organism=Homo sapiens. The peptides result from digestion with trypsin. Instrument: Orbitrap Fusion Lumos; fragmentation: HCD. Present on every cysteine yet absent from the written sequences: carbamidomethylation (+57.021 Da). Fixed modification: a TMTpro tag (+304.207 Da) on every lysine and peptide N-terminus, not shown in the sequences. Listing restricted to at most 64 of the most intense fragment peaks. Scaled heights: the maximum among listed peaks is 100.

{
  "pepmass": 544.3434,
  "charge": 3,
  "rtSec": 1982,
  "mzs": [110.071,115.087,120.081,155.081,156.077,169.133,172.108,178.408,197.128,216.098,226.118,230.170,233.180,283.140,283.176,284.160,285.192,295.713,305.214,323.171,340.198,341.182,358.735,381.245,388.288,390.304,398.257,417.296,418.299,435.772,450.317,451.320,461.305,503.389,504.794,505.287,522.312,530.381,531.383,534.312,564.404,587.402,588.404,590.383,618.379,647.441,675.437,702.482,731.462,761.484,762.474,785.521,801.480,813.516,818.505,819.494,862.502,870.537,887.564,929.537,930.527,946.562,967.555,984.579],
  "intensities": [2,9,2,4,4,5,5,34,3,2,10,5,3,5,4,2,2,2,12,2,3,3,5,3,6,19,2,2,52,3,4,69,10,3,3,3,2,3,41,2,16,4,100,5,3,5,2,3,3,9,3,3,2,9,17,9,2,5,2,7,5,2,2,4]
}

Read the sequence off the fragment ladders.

The precursor ion (m/z 544.3434, charge 3+) has a neutral mass of 1630.008 Da.

Start at 19.018 (water plus a proton) and follow the y series from the C-terminus:
y1 451.320: +432.302 = K(+304.21)
y2 564.404: +113.084 = L/I
y3 647.441: +83.037 = T(-18.01)
y4 761.484: +114.043 = N
y5 818.505: +57.021 = G
y6 946.562: +128.057 = Q
MH+ exceeds the last y ion by 684.45, corresponding to a stretch of undetermined residues

b series (read from the N-terminus; start 1.007, a proton):
b1 418.299: +417.292 = L/I with the terminal +304.21
b2 531.383: +113.084 = L/I
b3 588.404: +57.021 = G
b5 813.516: +225.112 = a gap consistent with P + Q
b6 870.537: +57.021 = G
b7 984.579: +114.042 = N
Step from the final b ion to the whole peptide (MH+ - H2O): 628.43 = a stretch of undetermined residues

Given the precursor mass, the b ion at 588.404 and the y ion at 946.562 break bonds that are 97.06 apart: P

The matched sequence, ILGPQGNT[Dehydrated]IK, has a theoretical mass of 1630.006 Da. Caveat: nothing in these steps tells L from I.

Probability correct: 0.90
Labelled peaks: [(155.081, "int GP"), (169.133, "int T[Dehydrated]I-CO"), (197.128, "int T[Dehydrated]I"), (226.118, "int PQ"), (283.140, "int GPQ"), (305.214, "intact tag"), (381.245, "y4++"), (390.304, "a1"), (418.299, "b1"), (451.320, "y1"), (503.389, "a2"), (522.312, "y7++"), (531.383, "b2"), (564.404, "y2"), (588.404, "b3"), (647.441, "y3"), (761.484, "y4"), (785.521, "a5"), (801.480, "y5-NH3"), (813.516, "b5"), (818.505, "y5"), (870.537, "b6"), (929.537, "y6-NH3"), (946.562, "y6"), (967.555, "b7-NH3"), (984.579, "b7")]